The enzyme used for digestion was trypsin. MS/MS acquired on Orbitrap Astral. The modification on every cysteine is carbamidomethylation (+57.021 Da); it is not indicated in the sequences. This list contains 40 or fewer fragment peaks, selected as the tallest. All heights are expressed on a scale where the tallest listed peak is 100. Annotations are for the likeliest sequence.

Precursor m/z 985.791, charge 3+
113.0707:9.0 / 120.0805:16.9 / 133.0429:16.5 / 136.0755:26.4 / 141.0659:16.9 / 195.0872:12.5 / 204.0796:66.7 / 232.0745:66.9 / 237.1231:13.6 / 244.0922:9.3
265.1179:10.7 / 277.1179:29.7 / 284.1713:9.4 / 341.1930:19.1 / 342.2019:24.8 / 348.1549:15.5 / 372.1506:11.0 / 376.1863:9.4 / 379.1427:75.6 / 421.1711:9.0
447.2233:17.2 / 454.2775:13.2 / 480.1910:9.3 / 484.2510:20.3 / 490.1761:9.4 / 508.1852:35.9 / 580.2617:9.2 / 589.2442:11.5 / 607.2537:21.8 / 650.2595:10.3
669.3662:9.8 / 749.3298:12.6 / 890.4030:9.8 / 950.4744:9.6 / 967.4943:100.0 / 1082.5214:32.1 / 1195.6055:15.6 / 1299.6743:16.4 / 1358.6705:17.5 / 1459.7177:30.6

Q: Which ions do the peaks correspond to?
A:
- 967.4943: y9
- 379.1427: b3
- 232.0745: b2
- 204.0796: a2
- 508.1852: b4
- 1082.5214: y10
- 1459.7177: y13
- 277.1179: int FE
- 136.0755: Y immonium
- 607.2537: b5
- 484.2510: y9(2+)
- 341.1930: y3
- 1358.6705: y12
- 447.2233: int AFEV
- 120.0805: F immonium
- 133.0429: a1
- 1195.6055: y11
- 348.1549: int AFE
- 237.1231: int TY-CO
- 454.2775: y4
- 749.3298: b7
- 195.0872: int GH
- 589.2442: b5-H2O
- 372.1506: int DQGA
- 265.1179: int TY
- 669.3662: y6
- 950.4744: y9-NH3
- 284.1713: y2
- 376.1863: int FEV
- 490.1761: b4-H2O
- 244.0922: int DQ
- 480.1910: a4
- 421.1711: int AAYD

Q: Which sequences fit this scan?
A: CAFEVAAYDQGANVTYIDPNSSQIGHK 0.99

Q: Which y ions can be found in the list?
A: y2, y3, y4, y6, y9, y10, y11, y12 and y13.

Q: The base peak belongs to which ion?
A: The peak at m/z 967.4943 is y9: the last 9 residues (PNSSQIGHK), charge 1+.

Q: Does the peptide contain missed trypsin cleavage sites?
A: Count: 0.

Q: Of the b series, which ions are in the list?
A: b2, b3, b4, b5 and b7.